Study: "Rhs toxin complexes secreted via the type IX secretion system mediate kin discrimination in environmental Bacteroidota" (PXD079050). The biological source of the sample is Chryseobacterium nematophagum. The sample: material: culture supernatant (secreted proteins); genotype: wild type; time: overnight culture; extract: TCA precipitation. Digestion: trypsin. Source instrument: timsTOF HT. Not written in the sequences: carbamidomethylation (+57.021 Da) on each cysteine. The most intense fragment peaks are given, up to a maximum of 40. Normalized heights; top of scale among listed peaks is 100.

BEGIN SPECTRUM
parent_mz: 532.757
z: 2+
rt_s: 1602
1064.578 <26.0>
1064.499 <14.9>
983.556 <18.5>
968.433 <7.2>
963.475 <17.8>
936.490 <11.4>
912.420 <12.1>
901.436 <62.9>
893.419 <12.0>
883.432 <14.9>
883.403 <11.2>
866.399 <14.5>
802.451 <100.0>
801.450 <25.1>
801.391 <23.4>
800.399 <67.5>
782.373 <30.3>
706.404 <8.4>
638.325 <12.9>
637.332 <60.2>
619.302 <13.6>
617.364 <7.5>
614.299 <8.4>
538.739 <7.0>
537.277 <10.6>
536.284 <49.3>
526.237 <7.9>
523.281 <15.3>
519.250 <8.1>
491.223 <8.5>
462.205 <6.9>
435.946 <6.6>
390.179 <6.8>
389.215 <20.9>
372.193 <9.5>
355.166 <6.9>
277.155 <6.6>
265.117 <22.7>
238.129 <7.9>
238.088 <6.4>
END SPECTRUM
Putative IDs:
* YTYTFNQK	99%
Modifications: none | Molecular formula: C50H69N11O15 | Matched intensity: 46% | Bonds covered: 5 of 7 | Source protein: Peptidase M12A domain-containing protein (D1632_10425, A0A3M7LB54) | Protein positions: 353-360 | Species: Chryseobacterium nematophagum | Measured neutral mass: 1063.499 Da | Residues the ladder does not order: N6-K8
Labelled peaks:
800.399 → y6
901.436 → y7
637.332 → y5
536.284 → y4
782.373 → y6-H2O
265.117 → b2
389.215 → y3
883.432 → y7-H2O
372.193 → y3-NH3
491.223 → internal TFNQ
519.250 → y4-NH3
390.179 → internal FNQ